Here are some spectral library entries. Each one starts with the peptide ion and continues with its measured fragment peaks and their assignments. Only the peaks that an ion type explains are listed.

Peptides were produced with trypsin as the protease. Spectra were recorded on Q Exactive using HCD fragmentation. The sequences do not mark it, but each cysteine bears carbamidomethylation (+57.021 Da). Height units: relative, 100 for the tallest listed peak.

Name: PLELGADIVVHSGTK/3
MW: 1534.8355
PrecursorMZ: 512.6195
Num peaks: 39
110.071 33 H immonium
129.066 10 internal GA
129.102 65 y1-H2O
130.086 17 y1-NH3
143.118 24 internal LG-CO
147.112 23 y1
171.113 14 internal LG
183.149 100 a2
185.164 25 internal IV-CO
201.123 13 internal DI-CO
211.144 48 b2
213.159 12 internal IV
215.139 50 internal LE-CO
225.098 10 internal HS
225.123 11 internal LE-H2O
229.118 6 internal DI
237.134 9 internal VH
243.133 26 internal LE
244.092 19 internal GAD
265.140 11 y5++
300.155 6 internal ELG
305.181 9 y3
314.674 8 y6++
340.186 39 b3
357.176 14 internal LGAD
364.208 7 y7++
392.213 39 y4
453.270 13 b4
529.272 49 y5
542.293 9 y11++
598.835 7 y12++
610.329 7 y6-H2O
628.340 54 y6
696.354 41 b7
727.408 42 y7
809.438 6 b8
840.492 12 y8
955.518 13 y9
1083.576 18 y11
Confidence: 99%

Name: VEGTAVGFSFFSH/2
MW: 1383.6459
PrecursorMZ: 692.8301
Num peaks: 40
102.055 25 E immonium
110.071 45 H immonium
120.081 63 F immonium
141.066 7 internal GT-H2O
143.118 15 internal AV-CO
156.076 87 y1
159.076 9 internal GT
169.060 6 internal EG-H2O
171.112 13 internal AV
173.092 8 internal TA
187.071 8 internal EG
201.123 100 a2
207.112 9 internal FS-CO
212.103 30 internal GTA-H2O
225.098 21 y2-H2O
229.118 73 b2
230.112 10 internal GTA
235.107 13 internal FS
243.108 71 y2
270.108 21 internal EGT-H2O
286.139 24 b3
288.118 11 internal EGT
292.128 8 internal GFS
329.181 9 internal GTAV
359.155 15 internal EGTA
369.175 10 b4-H2O
382.175 6 internal FSF
387.185 6 b4
390.177 33 y3
430.229 10 a5
440.213 17 b5-H2O
458.223 13 b5
537.244 13 y4
624.276 24 y5
771.344 10 y6
810.355 6 y7-H2O
828.365 61 y7
927.434 26 y8
998.472 16 y9
1156.539 16 y11
Confidence: 99%

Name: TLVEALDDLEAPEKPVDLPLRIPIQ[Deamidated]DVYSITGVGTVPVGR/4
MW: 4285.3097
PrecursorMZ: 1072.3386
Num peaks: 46
300.155 8 internal VEA
314.207 16 b3
344.145 4 internal LDD
355.198 10 internal PEK
411.235 9 y4-NH3
425.239 4 b4-H2O
428.262 69 y4
443.250 9 b4
496.277 7 b5-H2O
514.288 11 b5
527.330 18 y5
609.361 4 b6-H2O
627.371 6 b6
628.377 30 y6
667.391 6 y7-H2O
685.399 100 y7
742.398 5 b7
784.467 25 y8
823.478 6 y9-H2O
841.489 70 y9
857.426 6 b8
924.528 7 y10-H2O
942.537 57 y10
961.519 3 b26+++
970.510 5 b9
1055.623 8 y11
1099.550 7 b10
1142.655 12 y12
1149.618 4 b21-NH3++
1214.671 5 b22++
1220.662 6 y34+++
1226.203 8 y23++
1305.717 7 y13
1319.375 3 b37+++
1325.047 5 y37+++
1358.068 6 y38+++
1381.778 8 y26++
1384.255 5 b25++
1384.755 9 b25++ iso1
1441.775 20 b26++
1491.308 15 b27++
1558.867 8 y29++
1572.843 5 b28++
1607.354 17 b29-H2O++
1616.358 5 b29++
1835.923 6 b17
Confidence: 90%